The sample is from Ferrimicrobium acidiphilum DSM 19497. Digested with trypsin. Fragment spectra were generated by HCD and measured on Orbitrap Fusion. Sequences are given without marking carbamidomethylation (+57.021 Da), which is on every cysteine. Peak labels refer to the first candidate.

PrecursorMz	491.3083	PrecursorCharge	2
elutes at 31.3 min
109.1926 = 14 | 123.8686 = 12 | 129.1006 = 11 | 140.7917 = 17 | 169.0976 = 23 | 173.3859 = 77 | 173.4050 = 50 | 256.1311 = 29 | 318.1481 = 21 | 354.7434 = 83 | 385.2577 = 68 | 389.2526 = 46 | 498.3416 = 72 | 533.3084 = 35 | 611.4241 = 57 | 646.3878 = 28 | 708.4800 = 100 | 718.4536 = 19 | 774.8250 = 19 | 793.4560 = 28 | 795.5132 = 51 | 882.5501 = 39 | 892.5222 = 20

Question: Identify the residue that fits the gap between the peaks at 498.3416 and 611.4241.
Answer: The separation is 113.0825, consistent with leucine or isoleucine (L/I) at residue mass 113.0841.

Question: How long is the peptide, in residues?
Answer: 9 residues.

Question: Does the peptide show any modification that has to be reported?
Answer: No.

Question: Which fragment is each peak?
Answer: 385.2577 is y3; 498.3416 is y4; 611.4241 is y5; 708.4800 is y6; 354.7434 is y6++; 795.5132 is y7; 882.5501 is y8; 389.2526 is y7-H2O++; 169.0976 is b2-H2O; 256.1311 is b3-H2O

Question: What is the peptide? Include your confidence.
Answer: VSSPLLPLR
Chance of being right: 0.99
Other candidates: none